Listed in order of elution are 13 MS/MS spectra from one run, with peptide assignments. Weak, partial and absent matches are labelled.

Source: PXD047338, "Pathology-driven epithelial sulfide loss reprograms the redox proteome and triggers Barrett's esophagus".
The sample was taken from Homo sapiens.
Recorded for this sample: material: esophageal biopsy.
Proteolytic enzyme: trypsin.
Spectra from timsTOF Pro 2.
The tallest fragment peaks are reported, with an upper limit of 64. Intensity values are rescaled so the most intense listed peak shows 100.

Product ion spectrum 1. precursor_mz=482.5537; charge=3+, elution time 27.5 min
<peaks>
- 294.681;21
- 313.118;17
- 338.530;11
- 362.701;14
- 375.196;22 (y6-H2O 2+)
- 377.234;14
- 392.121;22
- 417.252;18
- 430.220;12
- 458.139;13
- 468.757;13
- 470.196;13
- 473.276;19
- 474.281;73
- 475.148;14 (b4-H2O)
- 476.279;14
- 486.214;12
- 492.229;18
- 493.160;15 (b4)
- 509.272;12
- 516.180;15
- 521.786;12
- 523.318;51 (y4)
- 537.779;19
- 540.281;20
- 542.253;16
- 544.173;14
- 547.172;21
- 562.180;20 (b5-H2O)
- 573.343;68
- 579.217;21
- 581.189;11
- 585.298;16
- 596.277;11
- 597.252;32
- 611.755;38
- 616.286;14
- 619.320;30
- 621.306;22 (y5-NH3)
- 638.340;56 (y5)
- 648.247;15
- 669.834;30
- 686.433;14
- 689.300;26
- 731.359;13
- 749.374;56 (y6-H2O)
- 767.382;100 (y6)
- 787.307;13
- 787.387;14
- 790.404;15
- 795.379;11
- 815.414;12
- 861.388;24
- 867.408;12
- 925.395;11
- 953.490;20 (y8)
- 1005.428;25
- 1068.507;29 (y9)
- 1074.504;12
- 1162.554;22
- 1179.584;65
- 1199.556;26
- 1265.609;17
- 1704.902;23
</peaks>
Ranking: {"TM[Oxidation]Q[Deamidated]DSVEDFKTK": "weak, 55%", "TM[Oxidation]QDSVEDFKTK at M+1": "very weak, 10%"}

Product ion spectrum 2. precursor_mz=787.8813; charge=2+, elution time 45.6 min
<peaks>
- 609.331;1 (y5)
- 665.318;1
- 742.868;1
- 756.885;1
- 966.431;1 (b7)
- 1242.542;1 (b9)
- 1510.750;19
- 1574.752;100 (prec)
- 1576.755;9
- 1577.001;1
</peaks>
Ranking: {"M[Oxidation]LREYQELM[Dioxidation]SVK": "weak, 40%"}

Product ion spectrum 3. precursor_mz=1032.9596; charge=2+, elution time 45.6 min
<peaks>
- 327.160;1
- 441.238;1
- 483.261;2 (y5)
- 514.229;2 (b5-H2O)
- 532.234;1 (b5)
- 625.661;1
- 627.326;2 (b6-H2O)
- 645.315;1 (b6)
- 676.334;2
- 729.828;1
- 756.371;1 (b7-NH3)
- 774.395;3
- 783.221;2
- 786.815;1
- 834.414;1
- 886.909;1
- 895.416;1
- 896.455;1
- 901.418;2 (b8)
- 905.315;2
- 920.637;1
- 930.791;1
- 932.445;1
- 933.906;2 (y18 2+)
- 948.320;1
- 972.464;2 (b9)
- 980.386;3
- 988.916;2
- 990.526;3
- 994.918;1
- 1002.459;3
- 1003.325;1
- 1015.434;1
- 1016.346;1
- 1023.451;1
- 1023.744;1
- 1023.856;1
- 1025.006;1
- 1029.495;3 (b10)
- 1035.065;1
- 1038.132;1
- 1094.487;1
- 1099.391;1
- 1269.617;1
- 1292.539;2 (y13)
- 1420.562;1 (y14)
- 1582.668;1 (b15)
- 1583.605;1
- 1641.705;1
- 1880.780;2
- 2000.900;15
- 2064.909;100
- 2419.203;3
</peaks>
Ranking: {"TPM[Oxidation]SVLQQAGGSM[Dioxidation]MDGPGPR": "very weak, 20%", "TPM[Oxidation]SVLQQAGGSMM[Dioxidation]DGPGPR": "very weak, 20%"}

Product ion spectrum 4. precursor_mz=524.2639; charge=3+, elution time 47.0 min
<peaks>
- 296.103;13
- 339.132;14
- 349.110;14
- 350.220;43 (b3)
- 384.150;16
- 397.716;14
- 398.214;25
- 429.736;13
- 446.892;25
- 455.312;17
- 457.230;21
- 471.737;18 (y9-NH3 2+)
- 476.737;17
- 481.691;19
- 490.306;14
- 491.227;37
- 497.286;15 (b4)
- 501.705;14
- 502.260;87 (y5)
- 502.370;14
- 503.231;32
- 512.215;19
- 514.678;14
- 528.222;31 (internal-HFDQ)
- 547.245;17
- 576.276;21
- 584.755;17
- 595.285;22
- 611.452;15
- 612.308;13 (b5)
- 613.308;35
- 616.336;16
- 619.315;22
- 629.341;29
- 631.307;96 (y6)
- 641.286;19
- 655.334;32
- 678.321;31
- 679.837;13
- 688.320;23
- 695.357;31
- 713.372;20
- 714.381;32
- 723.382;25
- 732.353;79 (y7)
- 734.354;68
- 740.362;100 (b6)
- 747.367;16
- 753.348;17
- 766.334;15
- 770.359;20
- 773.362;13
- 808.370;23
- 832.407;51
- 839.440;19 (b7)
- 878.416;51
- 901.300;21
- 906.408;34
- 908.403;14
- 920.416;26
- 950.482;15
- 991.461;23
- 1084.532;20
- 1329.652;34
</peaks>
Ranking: {"VLHFDQVTENT[Dehydrated]TGK": "weak, 40%", "VLHFDQVTENTT[Dehydrated]GK": "weak, 40%"}

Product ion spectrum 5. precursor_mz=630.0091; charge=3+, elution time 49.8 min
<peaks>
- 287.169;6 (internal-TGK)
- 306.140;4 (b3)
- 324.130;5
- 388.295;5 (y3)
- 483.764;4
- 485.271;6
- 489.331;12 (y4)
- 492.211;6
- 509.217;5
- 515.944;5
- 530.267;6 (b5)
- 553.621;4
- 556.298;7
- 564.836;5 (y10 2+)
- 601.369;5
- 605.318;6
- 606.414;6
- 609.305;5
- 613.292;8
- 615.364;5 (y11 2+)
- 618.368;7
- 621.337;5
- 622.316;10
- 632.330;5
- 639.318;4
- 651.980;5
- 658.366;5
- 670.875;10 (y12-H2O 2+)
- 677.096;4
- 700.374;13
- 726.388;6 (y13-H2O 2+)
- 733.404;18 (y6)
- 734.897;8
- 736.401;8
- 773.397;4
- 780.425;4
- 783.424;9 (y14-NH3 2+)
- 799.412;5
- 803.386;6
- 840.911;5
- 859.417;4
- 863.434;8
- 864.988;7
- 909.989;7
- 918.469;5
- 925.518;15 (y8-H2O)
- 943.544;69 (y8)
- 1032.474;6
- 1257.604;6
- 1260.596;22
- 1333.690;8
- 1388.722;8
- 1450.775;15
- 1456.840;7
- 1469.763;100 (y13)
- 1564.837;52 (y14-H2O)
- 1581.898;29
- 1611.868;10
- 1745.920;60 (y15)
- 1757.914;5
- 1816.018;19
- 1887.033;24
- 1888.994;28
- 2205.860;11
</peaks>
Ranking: {"AAYLQ[Ammonia-loss]ETGKPLDETLKK": "moderate, 70%"}

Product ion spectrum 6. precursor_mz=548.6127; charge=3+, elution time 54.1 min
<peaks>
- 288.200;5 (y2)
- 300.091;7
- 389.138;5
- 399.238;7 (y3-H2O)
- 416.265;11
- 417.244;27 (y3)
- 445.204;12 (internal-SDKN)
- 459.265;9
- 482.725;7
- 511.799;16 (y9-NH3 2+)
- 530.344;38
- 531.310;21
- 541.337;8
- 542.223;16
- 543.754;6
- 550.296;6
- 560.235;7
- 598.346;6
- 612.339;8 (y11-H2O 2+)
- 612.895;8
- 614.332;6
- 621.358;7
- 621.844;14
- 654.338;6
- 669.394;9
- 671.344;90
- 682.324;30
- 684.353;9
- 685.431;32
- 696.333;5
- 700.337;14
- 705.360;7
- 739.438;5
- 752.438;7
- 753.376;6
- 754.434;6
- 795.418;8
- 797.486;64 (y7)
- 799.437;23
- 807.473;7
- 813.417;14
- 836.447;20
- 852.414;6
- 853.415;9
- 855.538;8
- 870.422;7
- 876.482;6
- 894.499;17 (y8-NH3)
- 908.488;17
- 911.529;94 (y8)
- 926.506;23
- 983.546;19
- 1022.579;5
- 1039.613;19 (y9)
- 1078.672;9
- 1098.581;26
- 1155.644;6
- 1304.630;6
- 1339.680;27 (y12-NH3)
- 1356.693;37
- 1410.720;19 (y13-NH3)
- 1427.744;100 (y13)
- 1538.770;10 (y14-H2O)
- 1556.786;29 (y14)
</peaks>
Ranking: {"SEADSDKNAT[Dehydrated]ILELR": "moderate, 80%", "SEADSDKNATILE[Dehydrated]LR": "very weak, 5%"}

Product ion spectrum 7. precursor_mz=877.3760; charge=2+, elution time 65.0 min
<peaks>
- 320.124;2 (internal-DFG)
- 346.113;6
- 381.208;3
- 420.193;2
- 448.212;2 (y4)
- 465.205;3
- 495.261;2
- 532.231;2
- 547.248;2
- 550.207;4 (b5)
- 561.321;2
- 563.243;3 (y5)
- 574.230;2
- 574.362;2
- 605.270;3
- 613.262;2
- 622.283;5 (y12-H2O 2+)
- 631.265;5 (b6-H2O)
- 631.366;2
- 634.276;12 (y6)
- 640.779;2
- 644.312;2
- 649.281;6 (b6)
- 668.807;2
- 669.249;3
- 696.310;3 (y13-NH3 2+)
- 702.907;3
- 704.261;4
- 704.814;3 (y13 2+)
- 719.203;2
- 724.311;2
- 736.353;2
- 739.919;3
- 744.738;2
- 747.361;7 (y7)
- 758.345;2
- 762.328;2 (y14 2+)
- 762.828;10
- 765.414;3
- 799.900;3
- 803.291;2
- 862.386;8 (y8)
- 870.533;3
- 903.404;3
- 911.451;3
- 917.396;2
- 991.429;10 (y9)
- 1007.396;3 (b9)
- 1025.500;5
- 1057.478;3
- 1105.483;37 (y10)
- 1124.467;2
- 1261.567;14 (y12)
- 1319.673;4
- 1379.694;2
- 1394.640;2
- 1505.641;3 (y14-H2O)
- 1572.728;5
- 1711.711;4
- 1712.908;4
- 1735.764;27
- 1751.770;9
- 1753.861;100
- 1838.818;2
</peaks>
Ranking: {"SE[Methyl]DFGVNEDLADSDAR": "moderate, 80%", "SED[Methyl]FGVNEDLADSDAR": "very weak, 5%"}

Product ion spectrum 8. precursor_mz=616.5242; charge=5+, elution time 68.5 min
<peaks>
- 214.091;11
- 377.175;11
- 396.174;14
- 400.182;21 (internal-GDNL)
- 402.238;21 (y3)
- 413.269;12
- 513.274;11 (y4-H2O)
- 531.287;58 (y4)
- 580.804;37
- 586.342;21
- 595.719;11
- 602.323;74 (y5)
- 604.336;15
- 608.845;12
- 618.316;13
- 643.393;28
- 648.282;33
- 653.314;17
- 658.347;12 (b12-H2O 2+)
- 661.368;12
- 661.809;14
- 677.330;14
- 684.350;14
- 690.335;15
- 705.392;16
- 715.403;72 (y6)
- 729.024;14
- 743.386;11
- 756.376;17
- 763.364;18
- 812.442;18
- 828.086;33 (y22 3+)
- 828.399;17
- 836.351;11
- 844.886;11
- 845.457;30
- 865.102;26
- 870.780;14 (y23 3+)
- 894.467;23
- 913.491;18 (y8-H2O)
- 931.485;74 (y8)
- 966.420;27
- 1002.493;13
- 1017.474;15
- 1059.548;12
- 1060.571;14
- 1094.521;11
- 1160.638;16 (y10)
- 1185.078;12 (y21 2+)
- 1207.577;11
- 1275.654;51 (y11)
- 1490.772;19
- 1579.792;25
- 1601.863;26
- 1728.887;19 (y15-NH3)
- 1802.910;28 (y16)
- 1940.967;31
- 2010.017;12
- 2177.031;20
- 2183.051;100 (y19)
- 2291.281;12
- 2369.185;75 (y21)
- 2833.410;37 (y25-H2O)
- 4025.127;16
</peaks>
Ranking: {"VQQLQISVDQHGDNLKN[Deamidated]TKSEIAELNR": "strong, 85%"}

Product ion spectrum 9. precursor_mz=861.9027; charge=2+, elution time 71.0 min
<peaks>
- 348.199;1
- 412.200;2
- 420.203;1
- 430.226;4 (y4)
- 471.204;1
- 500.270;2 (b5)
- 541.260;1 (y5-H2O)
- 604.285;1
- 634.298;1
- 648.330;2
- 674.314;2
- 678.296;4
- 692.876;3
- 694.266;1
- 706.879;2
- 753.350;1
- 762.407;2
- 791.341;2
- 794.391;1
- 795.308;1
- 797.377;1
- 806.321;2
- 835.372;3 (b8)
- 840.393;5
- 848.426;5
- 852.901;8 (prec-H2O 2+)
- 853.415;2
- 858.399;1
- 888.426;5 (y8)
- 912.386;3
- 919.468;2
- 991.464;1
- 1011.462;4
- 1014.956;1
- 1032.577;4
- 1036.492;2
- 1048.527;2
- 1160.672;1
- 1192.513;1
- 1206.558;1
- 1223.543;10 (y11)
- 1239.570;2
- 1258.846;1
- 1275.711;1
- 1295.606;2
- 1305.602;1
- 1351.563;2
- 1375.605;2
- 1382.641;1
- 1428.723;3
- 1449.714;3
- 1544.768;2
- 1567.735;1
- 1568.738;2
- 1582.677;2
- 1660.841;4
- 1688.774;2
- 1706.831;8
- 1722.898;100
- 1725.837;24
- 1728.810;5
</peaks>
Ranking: {"IDVTAPDVSIEEPEGK with an aluminium ion in place of three protons (+23.958 Da) (unlocalised)": "weak, 40%"}

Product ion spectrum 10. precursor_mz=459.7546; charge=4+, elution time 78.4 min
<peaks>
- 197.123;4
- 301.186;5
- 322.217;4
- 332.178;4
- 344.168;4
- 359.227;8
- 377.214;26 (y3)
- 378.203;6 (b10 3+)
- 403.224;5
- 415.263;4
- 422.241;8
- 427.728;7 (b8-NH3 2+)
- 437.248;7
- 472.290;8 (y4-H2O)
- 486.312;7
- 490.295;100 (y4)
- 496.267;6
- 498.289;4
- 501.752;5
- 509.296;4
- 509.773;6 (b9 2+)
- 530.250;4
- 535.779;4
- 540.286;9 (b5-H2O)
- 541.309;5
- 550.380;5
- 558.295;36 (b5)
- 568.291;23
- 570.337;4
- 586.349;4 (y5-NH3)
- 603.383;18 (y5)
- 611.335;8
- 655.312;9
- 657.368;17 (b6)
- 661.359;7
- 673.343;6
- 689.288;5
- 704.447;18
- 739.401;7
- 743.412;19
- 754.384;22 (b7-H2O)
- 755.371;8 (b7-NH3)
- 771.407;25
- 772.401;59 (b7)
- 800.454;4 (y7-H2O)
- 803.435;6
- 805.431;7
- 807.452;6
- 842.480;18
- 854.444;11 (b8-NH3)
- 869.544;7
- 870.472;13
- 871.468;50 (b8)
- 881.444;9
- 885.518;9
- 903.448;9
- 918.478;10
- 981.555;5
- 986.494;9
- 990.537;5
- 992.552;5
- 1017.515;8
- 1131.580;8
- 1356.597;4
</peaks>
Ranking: {"RKGTDVN[Deamidated]VFNTILTTR": "strong, 90%"}

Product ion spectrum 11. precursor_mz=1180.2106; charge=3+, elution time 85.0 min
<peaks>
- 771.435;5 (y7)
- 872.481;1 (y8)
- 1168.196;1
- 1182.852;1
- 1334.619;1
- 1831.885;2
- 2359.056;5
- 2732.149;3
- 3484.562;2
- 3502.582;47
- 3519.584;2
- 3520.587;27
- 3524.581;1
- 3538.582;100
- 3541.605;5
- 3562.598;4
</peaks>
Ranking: {"NHEEEMKEFSNQVVGQVNVEMDATPGIDLTR plus a sodium ion in place of a proton (+21.982 Da), site not determined": "weak, 40%"}

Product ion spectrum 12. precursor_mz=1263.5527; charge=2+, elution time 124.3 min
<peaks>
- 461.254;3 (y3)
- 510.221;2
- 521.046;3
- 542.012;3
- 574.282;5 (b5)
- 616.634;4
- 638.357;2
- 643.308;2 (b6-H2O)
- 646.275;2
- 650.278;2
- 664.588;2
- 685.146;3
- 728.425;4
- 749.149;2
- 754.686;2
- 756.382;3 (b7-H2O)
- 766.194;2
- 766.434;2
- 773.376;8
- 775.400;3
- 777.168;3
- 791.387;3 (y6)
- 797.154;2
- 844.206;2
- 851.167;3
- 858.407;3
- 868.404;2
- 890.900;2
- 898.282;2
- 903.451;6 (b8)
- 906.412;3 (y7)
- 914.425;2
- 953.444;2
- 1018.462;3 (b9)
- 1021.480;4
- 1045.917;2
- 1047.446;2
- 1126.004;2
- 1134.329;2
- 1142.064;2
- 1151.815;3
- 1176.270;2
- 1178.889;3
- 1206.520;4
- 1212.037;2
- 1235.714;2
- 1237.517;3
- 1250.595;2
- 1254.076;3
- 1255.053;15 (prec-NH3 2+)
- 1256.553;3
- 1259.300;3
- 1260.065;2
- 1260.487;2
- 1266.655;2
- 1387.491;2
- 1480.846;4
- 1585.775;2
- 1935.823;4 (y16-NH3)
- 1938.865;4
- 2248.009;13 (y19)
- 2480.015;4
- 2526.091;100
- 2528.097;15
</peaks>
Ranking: {"DYPVVSIEDPFDQDDW[Oxidation]GAWQK": "very weak, 35%"}

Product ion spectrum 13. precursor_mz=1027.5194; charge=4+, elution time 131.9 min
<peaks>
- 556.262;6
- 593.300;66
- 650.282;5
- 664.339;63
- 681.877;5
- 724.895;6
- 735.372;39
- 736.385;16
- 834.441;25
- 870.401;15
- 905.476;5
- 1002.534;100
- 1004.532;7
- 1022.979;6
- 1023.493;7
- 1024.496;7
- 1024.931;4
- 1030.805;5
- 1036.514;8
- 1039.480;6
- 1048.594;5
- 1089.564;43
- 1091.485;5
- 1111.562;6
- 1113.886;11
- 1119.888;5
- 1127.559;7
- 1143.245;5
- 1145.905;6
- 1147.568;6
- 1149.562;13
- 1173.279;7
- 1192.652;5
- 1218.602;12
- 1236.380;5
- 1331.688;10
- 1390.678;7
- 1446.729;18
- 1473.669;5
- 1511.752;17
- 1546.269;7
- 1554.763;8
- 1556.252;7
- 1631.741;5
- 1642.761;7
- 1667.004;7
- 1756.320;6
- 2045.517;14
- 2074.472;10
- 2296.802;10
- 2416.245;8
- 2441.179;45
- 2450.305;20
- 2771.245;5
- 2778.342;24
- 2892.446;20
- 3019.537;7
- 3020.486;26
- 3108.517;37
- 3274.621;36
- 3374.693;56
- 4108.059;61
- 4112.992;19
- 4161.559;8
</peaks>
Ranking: unidentified